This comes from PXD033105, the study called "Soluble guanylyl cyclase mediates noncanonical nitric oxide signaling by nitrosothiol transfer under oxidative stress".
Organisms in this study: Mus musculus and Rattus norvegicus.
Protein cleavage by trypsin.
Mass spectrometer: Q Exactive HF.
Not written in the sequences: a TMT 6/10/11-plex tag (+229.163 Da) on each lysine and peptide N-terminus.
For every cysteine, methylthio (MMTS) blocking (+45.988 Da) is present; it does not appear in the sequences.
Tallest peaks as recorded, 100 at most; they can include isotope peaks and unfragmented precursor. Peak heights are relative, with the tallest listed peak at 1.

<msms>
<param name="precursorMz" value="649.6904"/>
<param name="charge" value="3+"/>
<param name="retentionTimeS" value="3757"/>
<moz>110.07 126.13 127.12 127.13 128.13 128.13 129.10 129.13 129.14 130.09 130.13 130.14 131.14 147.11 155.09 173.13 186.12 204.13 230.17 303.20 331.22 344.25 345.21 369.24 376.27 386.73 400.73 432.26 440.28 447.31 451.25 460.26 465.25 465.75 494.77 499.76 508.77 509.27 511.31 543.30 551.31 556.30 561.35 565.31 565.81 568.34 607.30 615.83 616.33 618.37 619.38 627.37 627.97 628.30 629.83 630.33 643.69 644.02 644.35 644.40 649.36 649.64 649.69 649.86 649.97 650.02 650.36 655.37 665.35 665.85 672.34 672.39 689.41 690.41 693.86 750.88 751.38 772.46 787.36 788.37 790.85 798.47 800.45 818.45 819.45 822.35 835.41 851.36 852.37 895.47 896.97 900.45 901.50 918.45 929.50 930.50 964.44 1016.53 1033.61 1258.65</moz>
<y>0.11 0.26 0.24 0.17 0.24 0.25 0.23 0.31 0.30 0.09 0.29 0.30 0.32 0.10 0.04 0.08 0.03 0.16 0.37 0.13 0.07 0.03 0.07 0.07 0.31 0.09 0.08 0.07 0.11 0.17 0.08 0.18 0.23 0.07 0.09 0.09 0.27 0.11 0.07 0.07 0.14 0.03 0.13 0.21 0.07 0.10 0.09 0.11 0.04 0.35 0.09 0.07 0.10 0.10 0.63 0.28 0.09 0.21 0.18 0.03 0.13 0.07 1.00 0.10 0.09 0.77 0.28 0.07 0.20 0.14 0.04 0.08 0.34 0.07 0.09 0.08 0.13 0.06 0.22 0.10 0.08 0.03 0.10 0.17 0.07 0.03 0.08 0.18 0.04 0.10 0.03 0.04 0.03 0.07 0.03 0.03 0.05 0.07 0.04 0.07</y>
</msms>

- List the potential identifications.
  RAAGSQESLEAGNAK
Posterior probability: 99%
Also possible: none

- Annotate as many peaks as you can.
  * 376.27 = y1
* 447.31 = y2
* 561.35 = y3
* 618.37 = y4
* 689.41 = y5
* 818.45 = y6
* 672.39 = b5
* 800.45 = b6
* 400.73 = b6++
* 929.50 = b7
* 465.25 = b7++
* 1016.53 = b8
* 508.77 = b8++
* 565.31 = b9++
* 1258.65 = b10
* 629.83 = b10++
* 665.35 = b11++
* 693.86 = b12++
* 750.88 = b13++
* 440.28 = b2-NH3
* 511.31 = b3-NH3
* 568.34 = b4-NH3
* 655.37 = b5-NH3
* 499.76 = b8-H2O++
* 556.30 = b9-H2O++
* 644.40 = a5
* 772.46 = a6
* 901.50 = a7
* 643.69 = precursor-H2O+++
* 644.02 = precursor-NH3+++
* 649.69 = precursor+++
* 230.17 = whole tag
* 126.13 = reporter
* 127.12 = reporter
* 127.13 = reporter
* 128.13 = reporter
* 128.13 = reporter
* 129.13 = reporter
* 129.14 = reporter
* 130.13 = reporter
* 130.14 = reporter
* 131.14 = reporter
* 465.75 = b7++ iso1
* 509.27 = b8++ iso1
* 565.81 = b9++ iso1
* 619.38 = y4 iso1
* 630.33 = b10++ iso1
* 644.35 = precursor-NH3+++ iso1
* 650.02 = precursor+++ iso1
* 650.36 = precursor+++ iso2
* 665.85 = b11++ iso1
* 690.41 = y5 iso1
* 751.38 = b13++ iso1
* 819.45 = y6 iso1
* 930.50 = b7 iso1

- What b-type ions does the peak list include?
  b5, b6, b7, b8, b9, b10, b11, b12 and b13.